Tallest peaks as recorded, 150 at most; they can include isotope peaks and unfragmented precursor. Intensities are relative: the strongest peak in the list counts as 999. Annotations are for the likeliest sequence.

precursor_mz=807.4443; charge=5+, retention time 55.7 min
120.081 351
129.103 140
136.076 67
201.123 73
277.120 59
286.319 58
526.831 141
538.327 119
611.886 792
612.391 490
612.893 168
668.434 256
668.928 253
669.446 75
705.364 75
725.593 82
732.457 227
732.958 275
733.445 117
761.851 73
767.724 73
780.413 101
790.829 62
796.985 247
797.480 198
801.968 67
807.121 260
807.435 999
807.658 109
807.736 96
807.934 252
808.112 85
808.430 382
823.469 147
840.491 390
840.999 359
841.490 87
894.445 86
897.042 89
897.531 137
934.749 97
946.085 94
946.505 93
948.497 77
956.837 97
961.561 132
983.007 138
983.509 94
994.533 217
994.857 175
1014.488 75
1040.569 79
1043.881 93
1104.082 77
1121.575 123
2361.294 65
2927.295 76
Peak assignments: 120.081 -> Imm-F; 201.123 -> internal-TV; 277.120 -> internal-FE; 526.831 -> y9++; 538.327 -> b5; 611.886 -> y11++; 612.391 -> y11++ M+1; 612.893 -> y11++ M+2; 668.434 -> y12++; 732.457 -> y13++; 732.958 -> y13++ M+1; 796.985 -> y14++; 797.480 -> y14++ M+1; 823.469 -> b8; 840.491 -> y15++; 840.999 -> y15++ M+1; 897.042 -> y16++; 961.561 -> y17++; 983.007 -> b19++; 983.509 -> b19++ M+1
Top hit: LPVLDPSTPQEAKDMTVAAFELSEQLGLPVILRPTTR (probable, 90%)
Monoisotopic mass: 4032.1606 Da
Precursor mass error: +6.1 ppm
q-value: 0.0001
Source protein: Indolepyruvate oxidoreductase subunit IorA (SAMN02745219_00227, A0A1M6APK7)
Location: 132-168
Observed mass: 4032.185 Da
Order not fixed by the main ion series: L1-D5, P6-T8, P9-A19, G27-L28, P29-R37

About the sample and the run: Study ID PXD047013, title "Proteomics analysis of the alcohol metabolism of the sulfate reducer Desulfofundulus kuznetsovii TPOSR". Origin (species): Desulfofundulus sp. TPOSR. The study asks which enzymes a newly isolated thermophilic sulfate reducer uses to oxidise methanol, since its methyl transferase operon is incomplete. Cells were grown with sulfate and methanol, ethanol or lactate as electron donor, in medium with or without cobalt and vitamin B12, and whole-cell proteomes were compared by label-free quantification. Conditions of this sample: strain: TPOSR (DSM 110707); genome: GCF_011393055.1; material: cells; treatment: lactate (20 mM) as electron donor; time: mid-exponential phase. The peptides come from proteins digested with trypsin. For these measurements the instrument was Orbitrap Exploris 480 and fragmentation was done by HCD.